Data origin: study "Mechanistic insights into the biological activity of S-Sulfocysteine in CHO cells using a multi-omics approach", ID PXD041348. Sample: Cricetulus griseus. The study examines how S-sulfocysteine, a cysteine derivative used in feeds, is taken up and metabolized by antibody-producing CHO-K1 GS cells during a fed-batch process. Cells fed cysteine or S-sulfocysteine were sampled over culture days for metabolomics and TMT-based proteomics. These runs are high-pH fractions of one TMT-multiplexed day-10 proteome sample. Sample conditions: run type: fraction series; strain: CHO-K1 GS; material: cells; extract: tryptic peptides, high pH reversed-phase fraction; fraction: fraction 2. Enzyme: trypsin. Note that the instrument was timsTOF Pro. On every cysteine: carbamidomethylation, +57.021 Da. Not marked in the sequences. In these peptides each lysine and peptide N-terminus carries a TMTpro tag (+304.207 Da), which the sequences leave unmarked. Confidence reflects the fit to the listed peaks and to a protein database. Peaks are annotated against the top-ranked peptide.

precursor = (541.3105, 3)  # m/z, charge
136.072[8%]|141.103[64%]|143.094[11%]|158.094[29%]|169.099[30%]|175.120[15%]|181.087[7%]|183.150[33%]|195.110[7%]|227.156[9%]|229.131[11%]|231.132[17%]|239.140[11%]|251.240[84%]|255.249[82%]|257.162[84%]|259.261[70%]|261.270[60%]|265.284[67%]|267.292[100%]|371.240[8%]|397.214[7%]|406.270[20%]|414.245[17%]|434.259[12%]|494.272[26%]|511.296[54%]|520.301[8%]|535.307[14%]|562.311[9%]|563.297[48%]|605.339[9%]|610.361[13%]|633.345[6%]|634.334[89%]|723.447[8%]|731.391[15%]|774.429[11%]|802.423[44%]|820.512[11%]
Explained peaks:
158.09  y1-NH3
175.12  y1
229.13  y2-NH3
397.21  y4-NH3
414.25  y4
434.26  b1
494.27  y5-NH3
511.30  y5
535.31  prec-H2O+++
563.30  b2
610.36  y6
634.33  b3
723.45  y7
731.39  b4
774.43  a5
802.42  b5
Candidates, best first:
  EEAPAPLVPPAAR (prob. 99%)
Mods: only the fixed ones; Molecular formula: C67[13C]7H121N17[15N]2O21; Monoisotopic mass: 1620.9160 Da; Share of listed intensity explained: 34%; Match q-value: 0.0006